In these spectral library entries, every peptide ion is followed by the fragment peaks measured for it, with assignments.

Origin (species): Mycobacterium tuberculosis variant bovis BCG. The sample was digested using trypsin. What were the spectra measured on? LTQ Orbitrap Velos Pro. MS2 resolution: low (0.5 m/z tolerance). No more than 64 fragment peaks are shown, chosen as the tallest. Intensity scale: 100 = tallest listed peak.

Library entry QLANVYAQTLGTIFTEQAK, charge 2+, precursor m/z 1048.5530
509.26 <33.3%> b5-NH3
510.25 <9.6%> b5-NH3 M+1
576.37 <14.5%> y5
672.32 <16.9%> b6-NH3
689.35 <7.0%> b6
723.41 <49.2%> y6
724.49 <9.9%> y6 M+1
743.43 <13.5%> b7-NH3
744.42 <6.6%> b7-NH3 M+1
760.42 <8.2%> b7
836.51 <23.8%> y7
837.52 <5.7%> y7 M+1
871.48 <9.6%> b8-NH3
872.45 <7.9%>
888.34 <13.2%> b8
937.45 <24.2%> y8
938.52 <11.0%> y8 M+1
954.46 <11.3%>
955.54 <7.2%>
971.66 <7.5%>
972.51 <13.9%> b9-NH3
973.54 <7.5%> b9-NH3 M+1
976.53 <9.9%> y9-H2O
989.50 <17.5%> b9
994.51 <100.0%> y9
995.53 <54.2%> y9 M+1
996.46 <9.6%>
1018.32 <7.3%>
1030.91 <41.9%>
1031.65 <52.1%>
1039.65 <23.4%> prec-H2O²⁺
1067.57 <9.0%>
1068.65 <9.7%>
1084.51 <14.0%> b10-H2O
1085.66 <17.2%> b10-NH3
1086.58 <5.8%> b10-NH3 M+1
1102.69 <16.6%> b10
1103.70 <7.8%> b10 M+1
1107.62 <39.4%> y10
1108.60 <19.7%> y10 M+1
1159.68 <7.5%> b11
1208.71 <53.8%> y11
1209.66 <26.5%> y11 M+1
1210.63 <6.2%>
1242.73 <6.2%> b12-H2O
1243.74 <6.7%> b12-NH3
1318.85 <6.2%> y12-H2O
1319.77 <10.4%> y12-NH3
1336.72 <26.5%> y12
1337.76 <20.1%> y12 M+1
1338.75 <16.4%>
1339.79 <5.7%>
1355.76 <12.9%> b13-H2O
1356.78 <11.4%> b13-H2O M+1
1373.77 <7.6%> b13
1407.74 <42.1%> y13
1408.73 <30.3%> y13 M+1
1409.82 <7.0%>
1552.90 <7.0%> y14-H2O
1553.85 <9.0%> y14-NH3
1570.79 <52.3%> y14
1571.86 <38.8%> y14 M+1
1572.84 <11.6%>
1856.14 <6.5%>
Confidence: 99%